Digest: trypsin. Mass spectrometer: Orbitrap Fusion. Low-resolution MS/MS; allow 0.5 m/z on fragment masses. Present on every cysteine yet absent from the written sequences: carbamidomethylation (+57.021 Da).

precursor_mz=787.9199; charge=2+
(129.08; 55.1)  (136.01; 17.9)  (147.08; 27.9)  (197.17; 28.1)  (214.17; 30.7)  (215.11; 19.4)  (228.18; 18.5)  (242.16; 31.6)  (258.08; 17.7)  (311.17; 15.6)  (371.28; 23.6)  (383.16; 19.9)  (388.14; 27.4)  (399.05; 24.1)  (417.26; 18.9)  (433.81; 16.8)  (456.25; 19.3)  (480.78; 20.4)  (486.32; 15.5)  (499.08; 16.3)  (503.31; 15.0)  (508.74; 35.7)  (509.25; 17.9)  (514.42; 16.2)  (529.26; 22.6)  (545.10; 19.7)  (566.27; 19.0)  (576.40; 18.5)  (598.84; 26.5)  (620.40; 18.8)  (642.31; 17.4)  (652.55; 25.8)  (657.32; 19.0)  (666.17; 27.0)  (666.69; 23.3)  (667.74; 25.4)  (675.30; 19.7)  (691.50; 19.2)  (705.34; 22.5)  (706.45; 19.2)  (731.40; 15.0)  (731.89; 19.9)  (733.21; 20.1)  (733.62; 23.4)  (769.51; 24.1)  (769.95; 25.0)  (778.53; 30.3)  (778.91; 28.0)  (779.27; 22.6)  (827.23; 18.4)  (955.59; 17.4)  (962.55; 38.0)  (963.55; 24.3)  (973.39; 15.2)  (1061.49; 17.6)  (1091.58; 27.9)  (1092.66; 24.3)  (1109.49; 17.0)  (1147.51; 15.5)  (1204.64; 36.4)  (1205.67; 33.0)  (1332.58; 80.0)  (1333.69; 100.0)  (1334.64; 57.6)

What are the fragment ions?
y_1 +K (147.08) | y_5 (620.40) | y_8 +TQI (962.55) | y_9 +E (1091.58) | y_10 +L (1204.64) | y_11 +E (1333.69) | y_12²⁺ +K (731.40) | b_2 +IK (242.16) | b_3 +E (371.28) | b_8 (955.59) | y_1-H2O (129.08) | a_2 (214.17) | a_4 (456.25) | parent-H2O²⁺ (778.53) | y_8+i (963.55) | y_9+i (1092.66) | y_10+i (1205.67) | y_11+i (1334.64)

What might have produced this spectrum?
IKELETQISEQEK
Conf.: almost certain
Could also be: nothing close

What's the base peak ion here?
Ion: y_11. m/z: 1333.69. Corresponds to the last 11 residues (ELETQISEQEK), charge 1+.

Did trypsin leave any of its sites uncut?
No cut occurred after K2, so the count is 1.

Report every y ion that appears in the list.
y1, y5, y8, y9, y10, y11 and y12.

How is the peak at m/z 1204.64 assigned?
For m/z 1204.64, the assignment is y_10: the last 10 residues (LETQISEQEK), charge 1+.